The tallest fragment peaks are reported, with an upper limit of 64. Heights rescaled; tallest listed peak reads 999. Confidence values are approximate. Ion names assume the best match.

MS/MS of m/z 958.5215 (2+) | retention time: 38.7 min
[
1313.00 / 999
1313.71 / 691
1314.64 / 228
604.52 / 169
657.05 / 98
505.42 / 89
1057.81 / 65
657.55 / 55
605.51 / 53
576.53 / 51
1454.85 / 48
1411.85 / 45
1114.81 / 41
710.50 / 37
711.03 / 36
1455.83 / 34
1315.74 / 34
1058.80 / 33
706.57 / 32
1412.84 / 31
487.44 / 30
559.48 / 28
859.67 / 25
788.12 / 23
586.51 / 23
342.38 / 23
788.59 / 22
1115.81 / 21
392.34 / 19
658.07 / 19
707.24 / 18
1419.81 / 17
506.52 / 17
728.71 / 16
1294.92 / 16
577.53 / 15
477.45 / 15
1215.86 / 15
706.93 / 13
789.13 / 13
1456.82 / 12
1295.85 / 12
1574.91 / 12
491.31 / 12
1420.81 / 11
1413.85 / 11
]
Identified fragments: {"728.71": "y7+", "1057.81": "y10+", "1114.81": "y11+", "1313.00": "y13+", "657.05": "y13++", "1411.85": "y14+", "706.57": "y14++", "788.12": "y15++", "505.42": "b4+", "604.52": "b5+", "859.67": "b8+", "1294.92": "y13-H2O+", "487.44": "b4-H2O+", "586.51": "b5-H2O+", "576.53": "a5+", "506.52": "b4+ 13C", "605.51": "b5+ 13C", "1058.80": "y10+ 13C", "1115.81": "y11+ 13C", "1412.84": "y14+ 13C"}
Proposed peptides:
- ELVYVPTGPMTNIAAALR (confidence 0.90)
Cleavages seen: 6 of 17; Taxon: Bifidobacterium longum; Measured neutral mass: 1915.028 Da; Order not fixed by the main ion series: E1-V3, P6-T7, P9-T11, N12-R18

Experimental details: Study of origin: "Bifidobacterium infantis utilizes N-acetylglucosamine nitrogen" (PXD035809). The study covers Bifidobacterium longum subsp. infantis and Bifidobacterium longum subsp. infantis ATCC 15697 = JCM 1222 = DSM 20088. Digestion: trypsin. Instrument for these spectra: Orbitrap Fusion. Expect fragment mass errors of up to 0.5 m/z.